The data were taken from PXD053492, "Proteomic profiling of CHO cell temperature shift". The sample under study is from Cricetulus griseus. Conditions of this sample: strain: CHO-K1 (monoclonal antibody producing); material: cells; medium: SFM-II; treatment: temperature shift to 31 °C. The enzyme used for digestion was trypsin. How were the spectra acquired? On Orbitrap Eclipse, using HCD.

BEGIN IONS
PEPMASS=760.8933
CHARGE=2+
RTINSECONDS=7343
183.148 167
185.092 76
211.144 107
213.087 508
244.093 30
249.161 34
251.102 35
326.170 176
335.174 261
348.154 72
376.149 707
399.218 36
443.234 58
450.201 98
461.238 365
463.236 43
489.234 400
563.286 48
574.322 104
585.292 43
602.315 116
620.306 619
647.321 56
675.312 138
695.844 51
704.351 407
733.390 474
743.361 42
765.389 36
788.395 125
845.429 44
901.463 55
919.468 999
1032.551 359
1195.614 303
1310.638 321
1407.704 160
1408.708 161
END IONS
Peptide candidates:
#1 IPDYIWLGLDGMK 99%
Modifications: none
Molecular formula: C72H109N15O19S
Intensity explained: 94%
Cleavages seen: 10 of 12
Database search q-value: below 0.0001
Organism: Cricetulus griseus
Neutral mass: 1519.772 Da
Order not shown by the fragments: G11-K13
Peak labels: 183.148 -> a2; 185.092 -> internal PD-CO; 211.144 -> b2; 213.087 -> internal PD; 326.170 -> b3; 335.174 -> y3; 376.149 -> internal PDY; 450.201 -> y4; 461.238 -> a4; 463.236 -> internal YIW; 489.234 -> b4; 563.286 -> y5; 574.322 -> a5; 602.315 -> b5; 620.306 -> y6; 675.312 -> internal PDYIW; 695.844 -> y12-NH3^2+; 704.351 -> y12^2+; 733.390 -> y7; 788.395 -> b6; 901.463 -> y8-H2O; 919.468 -> y8; 1032.551 -> y9; 1195.614 -> y10; 1310.638 -> y11; 1407.704 -> y12; 1408.708 -> y12 M+1